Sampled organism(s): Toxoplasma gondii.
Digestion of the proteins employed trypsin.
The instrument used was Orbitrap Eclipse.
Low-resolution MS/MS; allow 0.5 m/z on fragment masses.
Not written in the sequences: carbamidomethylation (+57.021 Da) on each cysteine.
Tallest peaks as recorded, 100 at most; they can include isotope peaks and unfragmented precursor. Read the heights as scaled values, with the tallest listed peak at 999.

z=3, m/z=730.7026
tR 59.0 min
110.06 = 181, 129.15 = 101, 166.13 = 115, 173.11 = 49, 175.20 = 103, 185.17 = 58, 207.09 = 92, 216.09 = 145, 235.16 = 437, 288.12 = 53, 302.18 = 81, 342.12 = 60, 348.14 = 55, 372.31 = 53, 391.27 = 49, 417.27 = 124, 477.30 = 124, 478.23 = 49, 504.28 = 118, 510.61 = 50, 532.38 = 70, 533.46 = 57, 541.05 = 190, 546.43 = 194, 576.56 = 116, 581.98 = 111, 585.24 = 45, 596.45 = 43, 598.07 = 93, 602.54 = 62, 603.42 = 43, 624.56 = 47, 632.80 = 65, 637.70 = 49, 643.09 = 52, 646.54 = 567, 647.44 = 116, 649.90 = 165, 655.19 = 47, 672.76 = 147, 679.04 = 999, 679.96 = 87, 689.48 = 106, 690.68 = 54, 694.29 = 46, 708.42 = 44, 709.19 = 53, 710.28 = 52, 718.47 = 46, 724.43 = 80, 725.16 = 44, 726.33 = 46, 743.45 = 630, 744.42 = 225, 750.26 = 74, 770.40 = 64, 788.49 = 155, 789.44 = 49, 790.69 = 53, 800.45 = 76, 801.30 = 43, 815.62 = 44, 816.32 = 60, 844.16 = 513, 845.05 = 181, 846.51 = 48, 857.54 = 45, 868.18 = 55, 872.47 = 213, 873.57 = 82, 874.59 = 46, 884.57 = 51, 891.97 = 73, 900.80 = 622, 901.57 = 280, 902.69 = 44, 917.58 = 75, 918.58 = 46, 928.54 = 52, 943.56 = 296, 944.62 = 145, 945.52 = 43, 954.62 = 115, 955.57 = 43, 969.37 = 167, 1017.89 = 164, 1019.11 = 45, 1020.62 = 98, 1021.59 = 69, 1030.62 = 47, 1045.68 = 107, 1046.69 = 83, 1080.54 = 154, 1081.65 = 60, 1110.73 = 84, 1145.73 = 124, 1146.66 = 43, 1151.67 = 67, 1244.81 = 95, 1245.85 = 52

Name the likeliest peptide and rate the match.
{"GVPHLSTFSLAHAEPGGDIER": 0.99}

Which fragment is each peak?
110.06 imm. H; 129.15 a_2+; 175.20 y_1+; 391.27 b_4+; 417.27 y_3+; 504.28 b_5+; 532.38 y_4+; 541.05 y_10++; 576.56 y_11++; 632.80 y_12++; 646.54 y_18+++ or y_6+; 672.76 b_20+++ or y_19-H2O+++; 679.04 y_19+++; 724.43 b_14++; 743.45 y_7+; 744.42 y_7+ isotope; 800.45 y_15++; 844.16 y_16++; 872.47 y_8+; 873.57 y_8+ isotope; 900.80 y_17++; 943.56 y_9+; 944.62 y_9+ isotope; 969.37 y_18++; 1017.89 y_19++; 1080.54 y_10+; 1081.65 y_10+ isotope; 1110.73 b_11+; 1151.67 y_11+